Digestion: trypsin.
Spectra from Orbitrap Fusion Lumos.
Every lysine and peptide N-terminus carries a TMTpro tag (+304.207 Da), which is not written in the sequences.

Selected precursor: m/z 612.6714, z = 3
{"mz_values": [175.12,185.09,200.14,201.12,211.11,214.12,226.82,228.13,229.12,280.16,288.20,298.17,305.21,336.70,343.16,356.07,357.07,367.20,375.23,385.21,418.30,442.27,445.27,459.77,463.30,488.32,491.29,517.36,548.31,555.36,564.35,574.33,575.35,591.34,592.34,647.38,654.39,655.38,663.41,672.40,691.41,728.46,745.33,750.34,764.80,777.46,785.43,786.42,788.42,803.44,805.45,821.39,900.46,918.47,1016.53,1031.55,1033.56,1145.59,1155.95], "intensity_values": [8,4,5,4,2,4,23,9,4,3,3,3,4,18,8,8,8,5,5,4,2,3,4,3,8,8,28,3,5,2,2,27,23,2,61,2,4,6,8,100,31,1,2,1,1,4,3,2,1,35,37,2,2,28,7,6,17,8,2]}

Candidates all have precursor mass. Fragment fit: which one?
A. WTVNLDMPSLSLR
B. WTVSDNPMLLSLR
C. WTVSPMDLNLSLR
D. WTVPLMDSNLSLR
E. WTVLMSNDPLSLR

A

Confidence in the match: very strong
Assignments: 175.12 (y1+) | 185.09 (internal PS) | 200.14 (internal NL-CO) | 201.12 (internal TV) | 214.12 (internal VN) | 228.13 (internal NL) | 229.12 (internal LD) | 280.16 (internal PSL-H2O) | 288.20 (y2+) | 298.17 (internal PSL) | 305.21 (intact tag) | 336.70 (y6++) | 343.16 (internal NLD) | 375.23 (y3+) | 385.21 (internal PSLS) | 463.30 (a1+) | 488.32 (y4+) | 491.29 (b1+) | 564.35 (a2+) | 574.33 (b2-H2O+) | 575.35 (y5+) | 592.34 (b2+) | 654.39 (y6-H2O+) | 655.38 (y6-NH3+) | 663.41 (a3+) | 672.40 (y6+) | 691.41 (b3+) | 777.46 (a4+) | 785.43 (y7-H2O+) | 786.42 (y7-NH3+) | 788.42 (b4-NH3+) | 803.44 (y7+) | 805.45 (b4+) | 900.46 (y8-H2O+) | 918.47 (y8+) | 1016.53 (b6-NH3+) | 1031.55 (y9+) | 1033.56 (b6+) | 1145.59 (y10+)